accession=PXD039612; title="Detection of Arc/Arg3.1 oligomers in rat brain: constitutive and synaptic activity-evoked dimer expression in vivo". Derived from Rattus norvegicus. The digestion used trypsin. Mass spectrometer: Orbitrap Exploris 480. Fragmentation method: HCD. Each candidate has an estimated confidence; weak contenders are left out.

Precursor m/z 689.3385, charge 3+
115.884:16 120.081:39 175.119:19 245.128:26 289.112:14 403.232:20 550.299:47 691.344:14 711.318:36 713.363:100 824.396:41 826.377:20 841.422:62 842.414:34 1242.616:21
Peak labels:
175.12,y(1) +R
403.23,y(3) +LD
550.30,y(4) +F
713.36,y(5) +Y
841.42,y(6) +Q
1242.62,y(10)
711.32,b(6)
824.40,b(7) +I
245.13,int(PF)
120.08,imm F
First choice: FGFDPFISSNIQYFLDR 90%
Modified residues: none; Molecular formula: C99H136N22O27; Error: -0.4 ppm; Intensity explained: 81%; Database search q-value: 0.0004; Observed mass: 2064.994 Da; Residues whose order the peaks leave open: F1-F6, S8-I11, L15-D16